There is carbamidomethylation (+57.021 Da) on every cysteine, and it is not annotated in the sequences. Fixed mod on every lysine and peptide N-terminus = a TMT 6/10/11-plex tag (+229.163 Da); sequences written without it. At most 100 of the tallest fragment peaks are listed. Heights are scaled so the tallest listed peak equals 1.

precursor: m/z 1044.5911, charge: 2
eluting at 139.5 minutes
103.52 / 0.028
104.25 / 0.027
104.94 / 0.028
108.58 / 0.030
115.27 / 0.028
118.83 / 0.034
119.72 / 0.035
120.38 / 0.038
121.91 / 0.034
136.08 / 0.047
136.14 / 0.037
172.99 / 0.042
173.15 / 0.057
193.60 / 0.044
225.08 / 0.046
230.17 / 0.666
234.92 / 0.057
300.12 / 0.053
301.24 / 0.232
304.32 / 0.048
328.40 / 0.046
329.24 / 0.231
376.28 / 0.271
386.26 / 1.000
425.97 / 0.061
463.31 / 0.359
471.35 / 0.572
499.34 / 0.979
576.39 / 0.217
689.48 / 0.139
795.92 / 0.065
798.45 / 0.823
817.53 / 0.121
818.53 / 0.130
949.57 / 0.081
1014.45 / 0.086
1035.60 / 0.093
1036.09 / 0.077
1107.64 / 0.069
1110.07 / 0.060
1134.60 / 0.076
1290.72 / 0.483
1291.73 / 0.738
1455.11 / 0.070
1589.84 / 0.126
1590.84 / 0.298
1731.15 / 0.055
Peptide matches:
  VGIPSDPSASMGALISK	0.99
Calculated monoisotopic mass: 2087.1702 Da | Intensity explained: 80% | Bonds covered: 10 of 16 | Protein: Aldehyde dehydrogenase domain-containing protein (ALDH8A1, A0ABI7X8L8) | Position in protein: 347-363 | Taxon: Felis catus | Precursor neutral mass: 2087.168 Da
Interpreted peaks: {"376.28": "y1+", "463.31": "y2+", "576.39": "y3+", "689.48": "y4+", "817.53": "y6+", "1035.60": "y8+", "1290.72": "y11+", "1589.84": "y14+", "329.24": "b1+", "386.26": "b2+", "499.34": "b3+", "798.45": "b6+", "301.24": "a1+", "471.35": "a3+", "1036.09": "parent-NH3++", "300.12": "internal PSD", "230.17": "tag ion", "1291.73": "y11+ isotope"}

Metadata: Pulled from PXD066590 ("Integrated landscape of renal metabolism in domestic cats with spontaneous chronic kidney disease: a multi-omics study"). Sampled organism(s): Felis catus. Proteins were subjected to digestion with trypsin. Acquisition instrument: Orbitrap Fusion Lumos.